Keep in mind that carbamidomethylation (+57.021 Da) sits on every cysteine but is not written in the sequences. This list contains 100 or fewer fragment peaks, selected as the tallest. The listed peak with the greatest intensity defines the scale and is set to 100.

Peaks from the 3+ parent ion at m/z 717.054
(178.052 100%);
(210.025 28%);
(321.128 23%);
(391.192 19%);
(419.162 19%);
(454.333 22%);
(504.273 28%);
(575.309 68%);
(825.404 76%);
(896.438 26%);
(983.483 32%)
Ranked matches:
1. KLVLPSIASGEASASYALSER: 90%
Monoisotopic mass: 2148.1426 Da | Source protein: Acyl-CoA dehydrogenase (RAM_05075, A0A9R0NRW4) | Species: Amycolatopsis mediterranei | Neutral mass: 2148.140 Da
Assignments:
y3 391.192
y4 504.273
y5 575.309
y7 825.404
y8 896.438
y9 983.483
b4 454.333

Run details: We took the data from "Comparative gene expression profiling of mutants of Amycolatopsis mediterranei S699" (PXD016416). Biological source: Amycolatopsis mediterranei S699. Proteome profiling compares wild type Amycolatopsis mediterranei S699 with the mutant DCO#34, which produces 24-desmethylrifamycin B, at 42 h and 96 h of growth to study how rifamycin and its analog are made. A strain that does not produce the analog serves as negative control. Sample details: material: cells. Proteins were subjected to digestion with trypsin. Run on Q Exactive.